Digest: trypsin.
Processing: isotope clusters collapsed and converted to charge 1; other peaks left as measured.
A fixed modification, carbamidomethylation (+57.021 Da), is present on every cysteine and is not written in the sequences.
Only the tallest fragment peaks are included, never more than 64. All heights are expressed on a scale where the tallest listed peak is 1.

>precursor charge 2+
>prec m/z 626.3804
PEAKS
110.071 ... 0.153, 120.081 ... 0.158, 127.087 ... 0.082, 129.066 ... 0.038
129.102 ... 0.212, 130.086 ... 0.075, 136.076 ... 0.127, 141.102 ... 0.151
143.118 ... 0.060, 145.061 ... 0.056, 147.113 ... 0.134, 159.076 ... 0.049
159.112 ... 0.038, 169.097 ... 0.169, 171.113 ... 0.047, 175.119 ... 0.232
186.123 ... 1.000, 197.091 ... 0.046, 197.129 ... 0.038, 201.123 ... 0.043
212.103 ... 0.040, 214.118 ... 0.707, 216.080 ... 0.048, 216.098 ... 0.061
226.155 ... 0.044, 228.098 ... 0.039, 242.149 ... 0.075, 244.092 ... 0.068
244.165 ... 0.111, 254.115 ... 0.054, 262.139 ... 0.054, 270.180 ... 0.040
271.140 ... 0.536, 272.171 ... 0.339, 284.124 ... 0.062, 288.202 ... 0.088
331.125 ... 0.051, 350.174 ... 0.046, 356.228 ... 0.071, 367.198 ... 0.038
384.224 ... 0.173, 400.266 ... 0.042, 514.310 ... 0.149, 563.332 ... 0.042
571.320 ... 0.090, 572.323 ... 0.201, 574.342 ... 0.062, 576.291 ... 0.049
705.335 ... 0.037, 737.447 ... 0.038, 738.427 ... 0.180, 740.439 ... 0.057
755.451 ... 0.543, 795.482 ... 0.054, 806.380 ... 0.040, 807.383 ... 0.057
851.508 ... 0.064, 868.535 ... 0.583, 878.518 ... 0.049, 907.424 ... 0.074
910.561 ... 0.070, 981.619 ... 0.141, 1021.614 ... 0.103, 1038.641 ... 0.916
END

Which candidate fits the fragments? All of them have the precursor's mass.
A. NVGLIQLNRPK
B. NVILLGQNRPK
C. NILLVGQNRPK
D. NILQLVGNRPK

NVGLIQLNRPK, choice A.

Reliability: very strong, 99%
Peaks accounted for: y1 +K 147.113; y2 +P 244.165; y3 +R 400.266; y4 +N 514.310; y6 +QL 755.451; y7 +I 868.535; y8 +L 981.619; y9 +G 1038.641; b2 +NV 214.118; b3 +G 271.140; b4 +L 384.224; y1-H2O 129.102; y1-NH3 130.086; y2-H2O 226.155; y6-NH3 738.427; y7-NH3 851.508; y9-NH3 1021.614; b2-NH3 197.091; b3-NH3 254.115; b4-NH3 367.198; a2 186.123; a4 356.228; GL-CO internal 143.118; GL internal 171.113; IQ internal 242.149; VGL internal 270.180